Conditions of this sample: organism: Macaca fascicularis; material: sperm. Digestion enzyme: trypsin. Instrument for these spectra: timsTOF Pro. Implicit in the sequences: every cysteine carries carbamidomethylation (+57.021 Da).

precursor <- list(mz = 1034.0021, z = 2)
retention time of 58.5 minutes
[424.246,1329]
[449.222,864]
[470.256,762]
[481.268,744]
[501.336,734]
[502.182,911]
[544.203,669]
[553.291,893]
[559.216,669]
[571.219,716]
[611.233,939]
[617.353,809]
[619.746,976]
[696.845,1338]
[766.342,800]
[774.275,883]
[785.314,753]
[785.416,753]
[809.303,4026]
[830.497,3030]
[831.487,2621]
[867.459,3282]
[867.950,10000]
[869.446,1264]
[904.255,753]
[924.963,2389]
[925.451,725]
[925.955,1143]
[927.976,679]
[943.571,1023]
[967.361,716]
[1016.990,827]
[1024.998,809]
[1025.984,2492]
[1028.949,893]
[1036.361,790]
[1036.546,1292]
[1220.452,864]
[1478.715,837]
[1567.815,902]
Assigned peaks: 470.26 = int. IDQI, 501.34 = y4, 571.22 = b6-H2O, 809.30 = b8, 830.50 = y7, 867.46 = y16++, 924.96 = y17++, 943.57 = y8, 1025.00 = precursor-H2O++
Peptide candidates:
#1 SMDPASGYSNNITIDQILK - 90%
Elemental formula: C88H143N23O32S; Calculated monoisotopic mass: 2065.9990 Da; Bonds covered: 6 of 18; Measured neutral mass: 2065.990 Da; Stretches of unproven order: S1-M2, P4-Y8, S9-N11, T13-D15, Q16-K19